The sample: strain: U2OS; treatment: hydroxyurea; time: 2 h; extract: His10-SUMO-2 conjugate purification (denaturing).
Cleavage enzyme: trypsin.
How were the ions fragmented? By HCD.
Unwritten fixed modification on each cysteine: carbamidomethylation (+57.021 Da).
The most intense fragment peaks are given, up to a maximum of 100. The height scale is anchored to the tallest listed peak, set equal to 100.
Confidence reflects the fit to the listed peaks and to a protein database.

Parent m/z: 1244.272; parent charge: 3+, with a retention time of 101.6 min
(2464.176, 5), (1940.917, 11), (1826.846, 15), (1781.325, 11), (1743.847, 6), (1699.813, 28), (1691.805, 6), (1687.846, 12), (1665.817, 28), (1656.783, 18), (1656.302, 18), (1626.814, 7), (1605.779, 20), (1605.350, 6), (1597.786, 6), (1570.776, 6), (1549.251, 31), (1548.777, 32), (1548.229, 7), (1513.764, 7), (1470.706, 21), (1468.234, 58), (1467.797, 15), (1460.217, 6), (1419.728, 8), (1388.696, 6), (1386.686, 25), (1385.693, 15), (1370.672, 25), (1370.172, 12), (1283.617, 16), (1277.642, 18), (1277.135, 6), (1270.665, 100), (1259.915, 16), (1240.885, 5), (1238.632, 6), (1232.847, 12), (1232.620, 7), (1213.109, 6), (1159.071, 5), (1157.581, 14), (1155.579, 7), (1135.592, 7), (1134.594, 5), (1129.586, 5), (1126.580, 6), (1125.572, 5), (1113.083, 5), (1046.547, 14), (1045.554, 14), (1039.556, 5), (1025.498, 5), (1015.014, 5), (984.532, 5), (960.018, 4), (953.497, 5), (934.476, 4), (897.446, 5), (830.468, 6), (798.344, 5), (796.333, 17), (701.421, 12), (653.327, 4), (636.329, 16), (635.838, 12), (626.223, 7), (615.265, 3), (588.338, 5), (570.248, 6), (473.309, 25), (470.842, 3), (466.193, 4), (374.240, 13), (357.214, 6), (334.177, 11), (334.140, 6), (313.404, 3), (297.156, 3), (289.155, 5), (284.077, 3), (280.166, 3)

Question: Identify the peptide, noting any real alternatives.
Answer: AVYSTNCPVWEEAFRFFLQDPQSQELDVQVK (0.99)

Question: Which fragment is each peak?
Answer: 334.177 [b3]; 357.214 [y3-NH3]; 374.240 [y3]; 466.193 [int(YSTN)]; 473.309 [y4]; 570.248 [int(PQSQE)]; 588.338 [y5]; 635.838 [y11++]; 701.421 [y6]; 796.333 [b7]; 830.468 [y7]; 1045.554 [y9]; 1270.665 [y11]; 1277.135 [y21++]; 1370.172 [y22++]; 1370.672 [y22++ M+1]; 1385.693 [y12]; 1386.686 [y12 M+1]; 1419.728 [y23++]; 1468.234 [y24++]; 1513.764 [y13]; 1548.229 [y25++]; 1626.814 [y14]